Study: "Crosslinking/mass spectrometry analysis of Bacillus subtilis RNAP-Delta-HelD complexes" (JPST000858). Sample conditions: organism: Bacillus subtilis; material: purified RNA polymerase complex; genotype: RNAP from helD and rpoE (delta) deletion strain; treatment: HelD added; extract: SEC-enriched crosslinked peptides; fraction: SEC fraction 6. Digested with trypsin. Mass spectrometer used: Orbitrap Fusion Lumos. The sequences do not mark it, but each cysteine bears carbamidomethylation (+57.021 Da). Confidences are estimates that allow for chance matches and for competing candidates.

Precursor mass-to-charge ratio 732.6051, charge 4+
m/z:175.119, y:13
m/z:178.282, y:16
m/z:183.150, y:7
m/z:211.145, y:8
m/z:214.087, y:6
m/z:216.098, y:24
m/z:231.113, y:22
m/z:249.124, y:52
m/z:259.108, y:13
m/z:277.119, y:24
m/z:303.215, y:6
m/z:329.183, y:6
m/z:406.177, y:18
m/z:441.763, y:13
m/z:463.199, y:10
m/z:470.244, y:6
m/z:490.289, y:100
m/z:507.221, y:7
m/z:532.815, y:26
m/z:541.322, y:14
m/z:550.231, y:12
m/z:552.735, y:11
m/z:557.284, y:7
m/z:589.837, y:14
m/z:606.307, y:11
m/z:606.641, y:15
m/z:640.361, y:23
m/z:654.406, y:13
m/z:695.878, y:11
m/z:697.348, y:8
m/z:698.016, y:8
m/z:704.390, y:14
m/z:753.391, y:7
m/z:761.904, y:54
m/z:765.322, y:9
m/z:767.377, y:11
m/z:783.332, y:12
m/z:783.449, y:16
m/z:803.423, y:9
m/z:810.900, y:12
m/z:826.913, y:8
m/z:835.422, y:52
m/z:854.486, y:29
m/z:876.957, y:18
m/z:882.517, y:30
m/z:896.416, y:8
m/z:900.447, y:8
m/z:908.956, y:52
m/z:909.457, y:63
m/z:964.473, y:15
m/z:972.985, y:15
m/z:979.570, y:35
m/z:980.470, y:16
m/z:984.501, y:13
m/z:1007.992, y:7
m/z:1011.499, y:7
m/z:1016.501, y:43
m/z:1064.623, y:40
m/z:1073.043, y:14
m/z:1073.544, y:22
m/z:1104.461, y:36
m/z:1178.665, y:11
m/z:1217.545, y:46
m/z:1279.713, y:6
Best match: EFFGSSQLSQFM[Oxidation]DQTNPLAELTHKR - 99%
Molecular formula: C128H195N35O42S; Bonds covered: 17 of 24; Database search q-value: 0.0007
Ion assignments: 909.46 [y(15)++ M+1] | 761.90 [y(13)++] | 249.12 [a(2)] | 908.96 [y(15)++] | 835.42 [y(14)++] | 1016.50 [y(17)++] | 1064.62 [y(9)] | 854.49 [y(7)] | 532.82 [y(9)++] | 277.12 [b(2)] | 216.10 [SQ internal] | 640.36 [y(11)++] | 1073.54 [y(18)++ M+1] | 406.18 [b(3)-H2O] | 876.96 [y(15)-CH4SO++] | 783.45 [y(6)] | 964.47 [y(16)-NH3++] | 972.99 [y(16)++] | 606.64 [y(15)+++ M+1] | 541.32 [y(4)] | 1073.04 [y(18)++] | 589.84 [y(10)++] | 704.39 [y(12)++] | 175.12 [y(1)] | 259.11 [b(2)-H2O] | 654.41 [y(5)] | 984.50 [y(17)-CH4SO++] | 783.33 [b(7)] | 550.23 [b(5)-H2O] | 695.88 [y(12)-NH3++] | 606.31 [y(15)+++] | 1178.67 [y(10)] | 463.20 [b(4)-H2O] | 803.42 [y(14)-CH4SO++] | 765.32 [b(7)-H2O] | 900.45 [y(15)-NH3++] | 896.42 [b(8)] | 211.15 [PL internal] | 826.91 [y(14)-NH3++] | 753.39 [y(13)-NH3++] | 183.15 [PL-CO internal] | 557.28 [y(14)+++] | 1007.99 [y(17)-NH3++] | 1279.71 [y(11)] | 303.22 [y(2)] | 329.18 [SQL internal]